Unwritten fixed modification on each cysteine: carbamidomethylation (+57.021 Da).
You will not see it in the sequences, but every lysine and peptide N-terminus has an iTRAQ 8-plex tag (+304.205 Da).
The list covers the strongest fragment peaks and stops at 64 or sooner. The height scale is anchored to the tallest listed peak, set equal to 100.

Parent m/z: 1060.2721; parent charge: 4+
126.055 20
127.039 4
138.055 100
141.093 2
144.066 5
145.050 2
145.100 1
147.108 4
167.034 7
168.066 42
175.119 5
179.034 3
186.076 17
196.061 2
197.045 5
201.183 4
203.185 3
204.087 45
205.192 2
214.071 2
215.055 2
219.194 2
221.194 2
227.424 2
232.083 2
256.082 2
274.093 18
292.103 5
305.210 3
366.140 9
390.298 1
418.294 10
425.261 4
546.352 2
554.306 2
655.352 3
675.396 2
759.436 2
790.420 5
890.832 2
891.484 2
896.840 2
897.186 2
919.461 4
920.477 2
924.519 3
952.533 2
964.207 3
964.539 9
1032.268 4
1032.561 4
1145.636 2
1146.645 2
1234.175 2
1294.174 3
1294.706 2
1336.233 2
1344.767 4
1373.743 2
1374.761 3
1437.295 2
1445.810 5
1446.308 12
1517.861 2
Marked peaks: no assignments
Candidate peptides: unknown

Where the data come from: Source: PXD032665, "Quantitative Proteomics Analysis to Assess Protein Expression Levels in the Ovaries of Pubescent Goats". Sample: Capra hircus. Proteolysis was carried out with trypsin. For these measurements the instrument was Q Exactive HF.